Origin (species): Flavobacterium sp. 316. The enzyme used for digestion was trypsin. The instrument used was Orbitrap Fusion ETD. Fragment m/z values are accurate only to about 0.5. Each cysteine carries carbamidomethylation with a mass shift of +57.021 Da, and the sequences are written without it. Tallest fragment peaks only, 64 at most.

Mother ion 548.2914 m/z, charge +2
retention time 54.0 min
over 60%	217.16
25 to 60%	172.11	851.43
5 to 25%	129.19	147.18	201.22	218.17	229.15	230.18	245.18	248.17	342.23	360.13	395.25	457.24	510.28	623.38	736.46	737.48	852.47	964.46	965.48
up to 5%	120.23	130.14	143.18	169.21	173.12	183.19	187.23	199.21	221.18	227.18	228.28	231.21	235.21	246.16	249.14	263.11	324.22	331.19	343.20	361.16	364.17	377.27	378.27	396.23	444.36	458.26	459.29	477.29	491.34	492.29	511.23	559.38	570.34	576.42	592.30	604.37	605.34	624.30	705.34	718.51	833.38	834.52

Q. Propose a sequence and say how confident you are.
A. MLDLLDFTK
Est. probability: 85%
Other possibilities: MIDLLDFTK, 10%

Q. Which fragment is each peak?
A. a2 (217.16), y7 (851.43), y3 (395.25), y7 isotope (852.47), y4 (510.28), y2 (248.17), y5 (623.38), b3 (360.13), b3-18 (342.23), b2 (245.18), y6 (736.46), y8 (964.46), y1 (147.18), y8 isotope (965.48), y6 isotope (737.48), y1-18 (129.19), y5 isotope (624.30), y4 isotope (511.23), y3 isotope (396.23), y3-18 (377.27), y7-17 (834.52), b3 isotope (361.16), imm F (120.23), b2-18 (227.18)

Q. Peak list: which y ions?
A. y1, y2, y3, y4, y5, y6, y7 and y8.

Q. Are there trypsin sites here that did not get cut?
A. It has none.

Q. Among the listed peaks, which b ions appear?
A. b2 and b3.

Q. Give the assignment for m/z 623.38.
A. mz=623.38; ion=y5; description=the last 5 residues (LDFTK), charge 1+